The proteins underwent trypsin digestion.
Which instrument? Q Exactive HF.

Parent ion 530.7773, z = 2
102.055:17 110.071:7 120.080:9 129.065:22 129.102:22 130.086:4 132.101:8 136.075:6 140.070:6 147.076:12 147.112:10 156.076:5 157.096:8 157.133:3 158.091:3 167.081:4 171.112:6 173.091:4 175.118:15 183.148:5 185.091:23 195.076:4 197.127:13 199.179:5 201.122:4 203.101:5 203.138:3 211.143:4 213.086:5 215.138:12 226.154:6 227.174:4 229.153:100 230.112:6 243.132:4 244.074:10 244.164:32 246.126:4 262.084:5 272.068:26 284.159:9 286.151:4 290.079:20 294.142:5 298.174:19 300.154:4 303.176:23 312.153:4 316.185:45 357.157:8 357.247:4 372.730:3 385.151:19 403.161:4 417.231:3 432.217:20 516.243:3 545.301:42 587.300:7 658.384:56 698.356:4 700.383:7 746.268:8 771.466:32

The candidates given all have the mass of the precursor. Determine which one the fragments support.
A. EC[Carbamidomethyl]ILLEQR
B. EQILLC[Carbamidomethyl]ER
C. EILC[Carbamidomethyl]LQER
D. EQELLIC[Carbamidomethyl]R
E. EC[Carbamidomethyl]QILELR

A, peptide EC[Carbamidomethyl]ILLEQR. Matches (b and y ions) = 9 for A, 1 for B, 5 for C, 1 for D and 3 for E.

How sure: secure
Peaks accounted for: 102.055 [a1], 158.091 [y1-17], 175.118 [y1], 262.084 [a2], 272.068 [b2-18], 286.151 [y2-17], 290.079 [b2], 303.176 [y2], 385.151 [b3-18], 403.161 [b3], 432.217 [y3], 516.243 [b4], 545.301 [y4], 658.384 [y5], 771.466 [y6]